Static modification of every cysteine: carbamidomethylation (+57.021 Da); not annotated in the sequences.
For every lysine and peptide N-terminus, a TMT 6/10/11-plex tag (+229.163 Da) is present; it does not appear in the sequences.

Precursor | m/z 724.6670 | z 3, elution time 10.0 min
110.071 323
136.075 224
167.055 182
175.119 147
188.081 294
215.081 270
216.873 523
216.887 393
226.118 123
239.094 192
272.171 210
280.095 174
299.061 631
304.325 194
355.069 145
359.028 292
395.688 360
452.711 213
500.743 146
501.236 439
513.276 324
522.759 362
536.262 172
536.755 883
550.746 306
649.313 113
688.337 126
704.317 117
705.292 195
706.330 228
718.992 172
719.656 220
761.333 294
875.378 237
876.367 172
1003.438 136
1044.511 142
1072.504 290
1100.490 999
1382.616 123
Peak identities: 175.12 y1 +R, 704.32 y7, 761.33 y8 +G, 875.38 y9 +N, 1003.44 y10 +Q, 1100.49 y11 +P, 550.75 y11++, 1382.62 y14 +NPA, 395.69 b4++, 452.71 b5++ +N, 501.24 b6++ +P, 1072.50 b7 +A, 536.76 b7++, 649.31 b9++ +PQ, 706.33 b10++ +N, 1044.51 a7, 718.99 precursor-NH3+++, 226.12 internal PQ
Putative IDs:
#1 RECDNPAPQNGGASCPGR (0.99)
PTMs: only the fixed ones | Calculated monoisotopic mass: 2170.9799 Da | Precursor mass error: -0.3 ppm | Explained intensity: 48% | Cleavages seen: 9 of 17 | Protein match: Complement component C8 alpha chain (C8A, P07357) | Protein positions: 560-577 | Protein's organism: Homo sapiens | Neutral mass: 2170.979 Da | Order taken from the database: R1-D4, G12-G17

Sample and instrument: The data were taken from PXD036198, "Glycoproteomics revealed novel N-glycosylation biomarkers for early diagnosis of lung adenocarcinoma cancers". The biological material was derived from Homo sapiens. Conditions of this sample: material: blood plasma; extract: HILIC-enriched N-glycopeptides, deglycosylated with PNGase F; mixed groups: stage I lung adenocarcinoma and healthy controls. Protein digestion was performed with trypsin. Instrument and fragmentation method: Q Exactive HF, HCD.